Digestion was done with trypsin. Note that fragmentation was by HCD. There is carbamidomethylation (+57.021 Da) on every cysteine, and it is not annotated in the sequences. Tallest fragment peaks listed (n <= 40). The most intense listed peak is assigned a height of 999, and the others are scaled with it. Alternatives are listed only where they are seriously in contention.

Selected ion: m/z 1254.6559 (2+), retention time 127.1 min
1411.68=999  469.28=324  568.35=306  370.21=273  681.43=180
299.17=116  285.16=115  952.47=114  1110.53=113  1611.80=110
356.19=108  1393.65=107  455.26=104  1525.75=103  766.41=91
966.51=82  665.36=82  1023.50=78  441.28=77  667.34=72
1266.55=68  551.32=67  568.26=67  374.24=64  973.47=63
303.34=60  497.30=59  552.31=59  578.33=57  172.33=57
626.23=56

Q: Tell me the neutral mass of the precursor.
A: That works out to 2507.297 Da: (m/z − 1.00728) × 2.

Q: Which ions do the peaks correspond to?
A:
285.16 internal NAV
299.17 b3
370.21 b4
374.24 y3
469.28 b5
551.32 b6-NH3
568.35 b6
578.33 y5
665.36 y6
681.43 b7
766.41 y7
952.47 y9
966.51 b10-H2O
1023.50 y10
1110.53 y11
1411.68 y14
1611.80 y16

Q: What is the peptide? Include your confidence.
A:
1. AINAVVISESLPGFSAGETSGFLNK (99%)

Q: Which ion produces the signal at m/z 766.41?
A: The signal at m/z 766.41 is annotated y7: the last 7 residues (TSGFLNK), charge 1+.

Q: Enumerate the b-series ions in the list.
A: b3, b4, b5, b6 and b7.

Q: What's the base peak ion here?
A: That's y14 at m/z 1411.68, in other words the last 14 residues (PGFSAGETSGFLNK), charge 1+.

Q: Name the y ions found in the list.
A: y3, y5, y6, y7, y9, y10, y11, y14 and y16.